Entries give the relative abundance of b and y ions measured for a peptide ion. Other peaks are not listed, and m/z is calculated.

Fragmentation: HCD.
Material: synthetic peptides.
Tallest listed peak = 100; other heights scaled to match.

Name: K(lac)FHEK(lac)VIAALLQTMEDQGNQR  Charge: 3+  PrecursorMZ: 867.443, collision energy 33
(175.119 m/z, 47) y1
(303.178 m/z, 9) y2
(457.243 m/z, 20) b6++
(474.242 m/z, 23) y4
(485.251 m/z, 13) b3
(513.785 m/z, 27) b7++
(549.303 m/z, 85) b8++
(584.822 m/z, 45) b9++
(602.300 m/z, 54) y5
(717.327 m/z, 29) y6
(814.409 m/z, 36) b5
(846.370 m/z, 53) y7
(913.478 m/z, 73) b6
(977.411 m/z, 47) y8
(1026.562 m/z, 36) b7
(1078.458 m/z, 75) y9
(1097.599 m/z, 35) b8
(1168.636 m/z, 100) b9
(1206.517 m/z, 33) y10
(1281.720 m/z, 39) b10
(1319.601 m/z, 13) y11

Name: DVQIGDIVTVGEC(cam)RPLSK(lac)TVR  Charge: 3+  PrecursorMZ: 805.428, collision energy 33
(175.119 m/z, 28) y1
(215.103 m/z, 64) b2
(274.187 m/z, 2) y2
(343.161 m/z, 100) b3
(375.235 m/z, 3) y3
(456.245 m/z, 8) b4
(514.814 m/z, 3) y8++
(662.383 m/z, 3) y5
(687.862 m/z, 3) y11++
(741.378 m/z, 3) b7
(872.520 m/z, 19) y7
(941.494 m/z, 5) b9
(980.020 m/z, 46) y17++
(1120.583 m/z, 28) b20++

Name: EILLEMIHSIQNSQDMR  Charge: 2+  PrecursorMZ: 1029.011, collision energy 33
(175.119 m/z, 20) y1
(243.134 m/z, 55) b2
(306.159 m/z, 68) y2
(356.218 m/z, 50) b3
(469.302 m/z, 9) b4
(598.345 m/z, 24) b5
(608.280 m/z, 20) y10++
(636.277 m/z, 5) y5
(729.385 m/z, 20) b6
(750.320 m/z, 8) y6
(842.469 m/z, 8) b7
(851.406 m/z, 9) y14++
(878.378 m/z, 19) y7
(907.948 m/z, 5) y15++
(979.528 m/z, 10) b8
(991.463 m/z, 28) y8
(1078.495 m/z, 75) y9
(1215.553 m/z, 100) y10
(1328.638 m/z, 33) y11
(1459.678 m/z, 29) y12
(1588.721 m/z, 23) y13
(1701.805 m/z, 8) y14

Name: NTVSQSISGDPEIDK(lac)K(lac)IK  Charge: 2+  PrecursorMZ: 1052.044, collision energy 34
(147.113 m/z, 7) y1
(216.098 m/z, 47) b2
(260.197 m/z, 4) y2
(315.166 m/z, 23) b3
(402.198 m/z, 7) b4
(460.313 m/z, 16) y3
(660.429 m/z, 32) y4
(775.456 m/z, 22) y5
(888.540 m/z, 10) y6
(1114.635 m/z, 100) y8
(1229.662 m/z, 7) y9
(1286.684 m/z, 20) y10
(1373.716 m/z, 58) y11
(1486.800 m/z, 11) y12
(1573.832 m/z, 23) y13
(1788.923 m/z, 5) y15

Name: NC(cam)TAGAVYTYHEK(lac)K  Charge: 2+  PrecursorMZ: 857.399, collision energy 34
(147.113 m/z, 34) y1
(347.229 m/z, 53) y2
(447.166 m/z, 10) b4
(476.271 m/z, 23) y3
(613.330 m/z, 63) y4
(776.394 m/z, 34) y5
(877.441 m/z, 54) y6
(1040.505 m/z, 100) y7
(1139.573 m/z, 68) y8
(1210.610 m/z, 30) y9
(1267.632 m/z, 94) y10
(1338.669 m/z, 73) y11
(1439.717 m/z, 57) y12

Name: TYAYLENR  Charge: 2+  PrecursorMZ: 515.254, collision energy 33
(175.119 m/z, 100) y1
(289.162 m/z, 30) y2
(418.204 m/z, 30) y3
(531.289 m/z, 17) y4
(694.352 m/z, 21) y5

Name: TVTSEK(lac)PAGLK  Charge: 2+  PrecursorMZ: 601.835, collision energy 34
(147.113 m/z, 95) y1
(201.123 m/z, 100) b2
(260.197 m/z, 22) y2
(302.171 m/z, 38) b3
(317.218 m/z, 33) y3
(389.203 m/z, 12) b4
(518.246 m/z, 14) b5